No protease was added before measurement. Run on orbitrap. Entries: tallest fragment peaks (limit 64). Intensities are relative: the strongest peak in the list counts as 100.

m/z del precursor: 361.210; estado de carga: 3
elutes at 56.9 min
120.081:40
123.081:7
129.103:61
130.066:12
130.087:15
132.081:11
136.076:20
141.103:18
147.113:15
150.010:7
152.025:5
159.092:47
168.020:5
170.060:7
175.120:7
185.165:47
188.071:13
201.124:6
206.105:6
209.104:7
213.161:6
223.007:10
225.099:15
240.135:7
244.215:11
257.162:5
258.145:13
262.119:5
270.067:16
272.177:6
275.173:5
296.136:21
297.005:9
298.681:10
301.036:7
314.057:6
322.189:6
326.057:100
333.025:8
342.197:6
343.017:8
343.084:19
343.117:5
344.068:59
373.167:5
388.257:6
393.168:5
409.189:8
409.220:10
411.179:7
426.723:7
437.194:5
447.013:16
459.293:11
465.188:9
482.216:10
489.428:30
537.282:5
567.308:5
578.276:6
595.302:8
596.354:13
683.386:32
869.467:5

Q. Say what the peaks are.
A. y1 +K at 147.113 | y2 +Q at 275.173 | y3 +I at 388.257 | y4 +A at 459.293 | y5 +H at 596.354 | y5^2+ at 298.681 | y6 +S at 683.386 | y6^2+ at 342.197 | y7 +W at 869.467 | b2 +VI at 213.161 | y1-H2O at 129.103 | y1-NH3 at 130.087 | y2-H2O at 257.162 | y2-NH3 at 258.145 | y7-NH3^2+ at 426.723 | a2 at 185.165 | internal SHA at 296.136 | internal HAI at 322.189 | internal WSH-H2O at 393.168 | internal SHAI at 409.220 | internal WSH at 411.179 | internal WSHA at 482.216 | W immonium at 159.092

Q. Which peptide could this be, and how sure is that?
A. VIWSHAIQK, probability 0.99